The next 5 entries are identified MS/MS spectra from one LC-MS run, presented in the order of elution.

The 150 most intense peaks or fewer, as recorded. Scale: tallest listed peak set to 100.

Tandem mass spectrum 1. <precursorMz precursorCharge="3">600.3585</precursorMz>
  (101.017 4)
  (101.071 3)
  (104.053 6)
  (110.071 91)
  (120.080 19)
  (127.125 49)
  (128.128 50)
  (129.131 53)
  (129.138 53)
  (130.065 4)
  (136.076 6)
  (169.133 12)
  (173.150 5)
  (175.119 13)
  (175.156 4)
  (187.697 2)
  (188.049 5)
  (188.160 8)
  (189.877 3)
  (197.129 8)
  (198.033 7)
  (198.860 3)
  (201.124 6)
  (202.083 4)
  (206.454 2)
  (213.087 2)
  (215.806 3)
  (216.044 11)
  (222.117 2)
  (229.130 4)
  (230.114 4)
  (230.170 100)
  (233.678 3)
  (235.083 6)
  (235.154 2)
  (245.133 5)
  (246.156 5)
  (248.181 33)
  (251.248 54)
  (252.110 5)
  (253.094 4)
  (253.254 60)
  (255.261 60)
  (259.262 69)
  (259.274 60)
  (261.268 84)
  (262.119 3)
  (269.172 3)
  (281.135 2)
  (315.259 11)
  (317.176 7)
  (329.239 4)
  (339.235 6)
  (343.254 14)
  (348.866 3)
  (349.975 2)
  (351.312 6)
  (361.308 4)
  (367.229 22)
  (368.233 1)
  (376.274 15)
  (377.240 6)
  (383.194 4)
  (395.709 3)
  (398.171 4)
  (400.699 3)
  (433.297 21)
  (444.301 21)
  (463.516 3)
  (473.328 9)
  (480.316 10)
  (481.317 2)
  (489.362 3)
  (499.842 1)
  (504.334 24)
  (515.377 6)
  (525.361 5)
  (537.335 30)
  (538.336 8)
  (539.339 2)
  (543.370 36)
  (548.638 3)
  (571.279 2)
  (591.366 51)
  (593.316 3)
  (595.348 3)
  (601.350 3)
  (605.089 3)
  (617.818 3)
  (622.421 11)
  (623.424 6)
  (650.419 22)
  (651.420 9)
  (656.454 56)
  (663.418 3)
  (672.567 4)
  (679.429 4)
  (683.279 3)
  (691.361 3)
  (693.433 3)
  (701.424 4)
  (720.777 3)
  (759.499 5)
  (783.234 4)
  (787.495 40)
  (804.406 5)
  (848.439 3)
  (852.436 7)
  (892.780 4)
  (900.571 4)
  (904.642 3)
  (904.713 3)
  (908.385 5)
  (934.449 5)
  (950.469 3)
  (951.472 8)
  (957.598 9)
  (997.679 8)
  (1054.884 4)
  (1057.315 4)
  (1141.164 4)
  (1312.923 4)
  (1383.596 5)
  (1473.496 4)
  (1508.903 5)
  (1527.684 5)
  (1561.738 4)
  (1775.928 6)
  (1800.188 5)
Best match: (tmt)-ITVLMIGNHSAGK(tmt)
Probability: 0.99
Peaks accounted for:
Imm-M	104.053
Imm-H	110.071
reporter ion	127.125
reporter ion	128.128
reporter ion	129.131
reporter ion	129.138
cleaved tag	230.170
a1	315.259
b1	343.254
y1	376.274
y2	433.297
b2	444.301
y3	504.334
a3	515.377
b3-H2O	525.361
b3	543.370
y4	591.366
b4	656.454
a5	759.499
b5	787.495
b6	900.571
b7	957.598

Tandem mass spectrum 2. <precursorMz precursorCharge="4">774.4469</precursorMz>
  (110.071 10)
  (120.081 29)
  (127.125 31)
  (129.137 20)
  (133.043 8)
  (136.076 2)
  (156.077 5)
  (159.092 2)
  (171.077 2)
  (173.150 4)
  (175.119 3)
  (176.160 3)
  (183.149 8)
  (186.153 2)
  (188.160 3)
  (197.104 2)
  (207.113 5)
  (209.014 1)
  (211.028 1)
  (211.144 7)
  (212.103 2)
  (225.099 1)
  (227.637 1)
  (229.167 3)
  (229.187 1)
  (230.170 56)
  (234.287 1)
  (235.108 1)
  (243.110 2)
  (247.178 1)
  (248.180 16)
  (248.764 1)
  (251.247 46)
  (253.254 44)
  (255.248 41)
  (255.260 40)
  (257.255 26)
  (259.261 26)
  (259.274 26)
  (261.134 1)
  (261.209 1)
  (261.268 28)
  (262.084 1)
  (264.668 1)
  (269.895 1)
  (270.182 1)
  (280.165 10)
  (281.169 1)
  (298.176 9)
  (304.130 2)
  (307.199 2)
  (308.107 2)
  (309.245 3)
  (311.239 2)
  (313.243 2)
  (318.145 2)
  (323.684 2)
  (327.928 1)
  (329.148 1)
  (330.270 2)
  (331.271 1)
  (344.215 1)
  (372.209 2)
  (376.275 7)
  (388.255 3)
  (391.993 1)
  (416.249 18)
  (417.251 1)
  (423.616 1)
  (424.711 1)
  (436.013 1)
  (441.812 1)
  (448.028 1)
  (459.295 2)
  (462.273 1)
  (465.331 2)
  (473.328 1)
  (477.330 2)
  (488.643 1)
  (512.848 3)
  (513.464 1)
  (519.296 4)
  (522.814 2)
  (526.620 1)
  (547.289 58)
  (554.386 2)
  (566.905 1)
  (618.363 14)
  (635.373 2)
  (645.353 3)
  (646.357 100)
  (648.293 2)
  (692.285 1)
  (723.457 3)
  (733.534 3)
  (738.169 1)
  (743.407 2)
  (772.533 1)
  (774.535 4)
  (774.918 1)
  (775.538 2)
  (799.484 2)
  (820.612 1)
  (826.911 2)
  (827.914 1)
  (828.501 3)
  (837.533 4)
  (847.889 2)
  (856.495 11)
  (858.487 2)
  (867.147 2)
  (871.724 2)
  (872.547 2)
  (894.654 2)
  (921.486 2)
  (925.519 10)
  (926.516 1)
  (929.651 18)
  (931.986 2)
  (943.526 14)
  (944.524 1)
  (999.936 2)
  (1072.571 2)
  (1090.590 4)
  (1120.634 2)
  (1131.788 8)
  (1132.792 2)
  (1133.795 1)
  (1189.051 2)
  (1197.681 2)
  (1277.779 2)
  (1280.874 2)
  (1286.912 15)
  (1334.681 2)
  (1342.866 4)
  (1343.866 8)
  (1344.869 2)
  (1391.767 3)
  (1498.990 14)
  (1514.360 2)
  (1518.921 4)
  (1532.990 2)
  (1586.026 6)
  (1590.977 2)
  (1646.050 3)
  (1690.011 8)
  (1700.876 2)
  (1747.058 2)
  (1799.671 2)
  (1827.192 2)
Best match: (tmt)-WMVPLSFC(cam)TASSPDK(tmt)PVK(tmt)K(tmt)
Probability: 0.99
Peaks accounted for:
Imm-F	120.081
reporter ion	127.125
reporter ion	129.137
Imm-C(cam)	133.043
Imm-W	159.092
cleaved tag	230.170
int PLS-H2O	280.165
int PLS-H2O 13C	281.169
int PLS	298.176
y1	376.275
a1	388.255
b1	416.249
b1 13C	417.251
y4^2+	465.331
a2	519.296
b2	547.289
int K(tmt)PV	554.386
a3	618.363
b3	646.357
y2	733.534
b4	743.407
a5	828.501
b5	856.495
y10^2+	872.547
b6-H2O	925.519
b6-H2O 13C	926.516
y4	929.651
b6	943.526
b6 13C	944.524
b7	1090.590
y5	1286.912
y7	1498.990
y8	1586.026

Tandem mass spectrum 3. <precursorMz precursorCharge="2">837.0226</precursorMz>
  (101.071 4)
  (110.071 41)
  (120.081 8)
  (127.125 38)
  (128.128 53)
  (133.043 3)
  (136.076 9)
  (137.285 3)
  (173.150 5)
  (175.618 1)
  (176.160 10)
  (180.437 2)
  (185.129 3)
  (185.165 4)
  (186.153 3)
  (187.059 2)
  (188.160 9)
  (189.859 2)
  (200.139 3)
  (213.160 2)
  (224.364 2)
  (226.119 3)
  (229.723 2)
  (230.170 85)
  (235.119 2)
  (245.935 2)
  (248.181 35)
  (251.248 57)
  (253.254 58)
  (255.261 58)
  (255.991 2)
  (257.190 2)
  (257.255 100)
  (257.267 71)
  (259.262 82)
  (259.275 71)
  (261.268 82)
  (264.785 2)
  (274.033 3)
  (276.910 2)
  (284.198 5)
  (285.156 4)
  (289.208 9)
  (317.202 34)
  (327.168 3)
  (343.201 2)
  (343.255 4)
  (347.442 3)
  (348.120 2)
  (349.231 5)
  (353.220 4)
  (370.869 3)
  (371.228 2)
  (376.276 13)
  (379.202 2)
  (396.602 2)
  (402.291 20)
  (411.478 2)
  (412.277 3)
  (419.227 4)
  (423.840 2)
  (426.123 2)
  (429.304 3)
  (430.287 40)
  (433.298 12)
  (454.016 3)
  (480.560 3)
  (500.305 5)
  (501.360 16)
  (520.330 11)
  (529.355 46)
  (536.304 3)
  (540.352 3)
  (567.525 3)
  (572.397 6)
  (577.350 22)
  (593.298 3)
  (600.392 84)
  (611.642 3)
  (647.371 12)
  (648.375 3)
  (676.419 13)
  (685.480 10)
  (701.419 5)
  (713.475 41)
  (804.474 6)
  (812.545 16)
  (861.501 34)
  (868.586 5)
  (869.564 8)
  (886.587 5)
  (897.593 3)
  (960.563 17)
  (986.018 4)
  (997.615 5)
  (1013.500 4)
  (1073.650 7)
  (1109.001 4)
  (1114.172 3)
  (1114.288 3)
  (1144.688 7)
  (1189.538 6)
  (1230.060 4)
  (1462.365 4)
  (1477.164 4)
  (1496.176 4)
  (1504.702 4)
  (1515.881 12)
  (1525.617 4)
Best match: (tmt)-SLVAIVGQVGSGK(tmt)
Probability: 0.99
Peaks accounted for:
Imm-Q	101.071
reporter ion	127.125
reporter ion	128.128
cleaved tag	230.170
int LVA	284.198
int VGQ	285.156
a1	289.208
b1	317.202
y1	376.276
a2	402.291
b2-H2O	412.277
b2	430.287
y2	433.298
a3	501.360
y3	520.330
b3	529.355
a4	572.397
y4	577.350
b4	600.392
y5	676.419
a5	685.480
b5	713.475
y6	804.474
b6	812.545
y7	861.501
b7	869.564
y8	960.563
b8	997.615
y9	1073.650
y10	1144.688

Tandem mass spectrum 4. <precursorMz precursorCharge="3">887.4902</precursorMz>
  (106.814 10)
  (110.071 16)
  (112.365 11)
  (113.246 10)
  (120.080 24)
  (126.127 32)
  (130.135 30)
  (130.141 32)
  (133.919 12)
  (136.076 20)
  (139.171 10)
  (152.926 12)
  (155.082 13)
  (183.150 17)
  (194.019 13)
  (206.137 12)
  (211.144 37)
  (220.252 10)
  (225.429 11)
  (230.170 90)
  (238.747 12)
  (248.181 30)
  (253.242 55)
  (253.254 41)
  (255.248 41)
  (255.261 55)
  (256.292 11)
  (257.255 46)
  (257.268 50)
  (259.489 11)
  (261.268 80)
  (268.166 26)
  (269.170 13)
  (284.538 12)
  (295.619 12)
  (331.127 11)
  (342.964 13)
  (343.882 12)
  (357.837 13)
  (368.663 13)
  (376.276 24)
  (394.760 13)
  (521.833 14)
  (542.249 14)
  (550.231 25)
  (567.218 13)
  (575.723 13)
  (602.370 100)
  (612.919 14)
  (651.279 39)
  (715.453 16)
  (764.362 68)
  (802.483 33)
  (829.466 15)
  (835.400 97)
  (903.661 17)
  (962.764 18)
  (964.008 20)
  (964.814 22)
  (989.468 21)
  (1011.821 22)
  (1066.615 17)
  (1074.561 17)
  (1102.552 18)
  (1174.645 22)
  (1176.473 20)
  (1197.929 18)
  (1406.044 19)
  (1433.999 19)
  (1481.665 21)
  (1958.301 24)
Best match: (tmt)-C(cam)C(cam)TIAPGLFNTPLLASLPEK(tmt)
Probability: 0.99
Peaks accounted for:
Imm-F	120.080
reporter ion	126.127
reporter ion	130.135
reporter ion	130.141
cleaved tag	230.170
int PGL	268.166
y1	376.276
b2	550.231
y3	602.370
b3	651.279
y4	715.453
b4	764.362
y5	802.483
b5	835.400
b7	989.468
a8	1074.561
b8	1102.552

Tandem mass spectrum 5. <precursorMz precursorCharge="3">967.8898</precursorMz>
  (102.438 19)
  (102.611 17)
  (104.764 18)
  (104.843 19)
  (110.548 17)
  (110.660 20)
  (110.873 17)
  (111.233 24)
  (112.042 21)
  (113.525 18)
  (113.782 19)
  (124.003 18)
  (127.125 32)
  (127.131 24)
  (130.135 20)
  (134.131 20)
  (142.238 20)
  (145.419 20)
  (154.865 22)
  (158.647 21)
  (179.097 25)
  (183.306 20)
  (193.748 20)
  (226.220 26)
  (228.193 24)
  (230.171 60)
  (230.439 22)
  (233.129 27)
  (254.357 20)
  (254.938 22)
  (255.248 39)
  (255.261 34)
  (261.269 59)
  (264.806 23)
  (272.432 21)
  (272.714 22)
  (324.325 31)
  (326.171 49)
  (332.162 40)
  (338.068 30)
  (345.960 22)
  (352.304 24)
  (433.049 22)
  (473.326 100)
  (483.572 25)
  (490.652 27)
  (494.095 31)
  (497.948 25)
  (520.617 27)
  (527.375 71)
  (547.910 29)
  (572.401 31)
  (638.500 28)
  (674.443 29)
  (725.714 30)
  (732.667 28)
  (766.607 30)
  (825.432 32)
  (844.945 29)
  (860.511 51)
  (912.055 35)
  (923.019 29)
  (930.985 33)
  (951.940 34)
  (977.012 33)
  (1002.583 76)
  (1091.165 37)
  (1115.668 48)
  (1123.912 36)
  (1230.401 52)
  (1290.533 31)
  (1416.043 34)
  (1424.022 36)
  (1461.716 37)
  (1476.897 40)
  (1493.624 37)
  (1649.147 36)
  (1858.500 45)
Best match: (tmt)-IIAFADAAIAPIDFPTAPAYAVPK(tmt)
Probability: 0.90
Peaks accounted for:
reporter ion	127.125
reporter ion	127.131
reporter ion	130.135
cleaved tag	230.171
y2	473.326
b3	527.375
y3	572.401
b4	674.443
b6	860.511
b8	1002.583
b9	1115.668

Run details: Species sampled: Mytilus galloprovincialis. Experimental condition: material: oocytes; multiplexed conditions: seawater control, DMSO 1.5 M, ethylene glycol 1.5 M, each cryoprotectant with flash freezing or monitored slow freezing; fraction: 8. For digestion, trypsin was used. The mass spectrometer was LTQ Orbitrap Elite.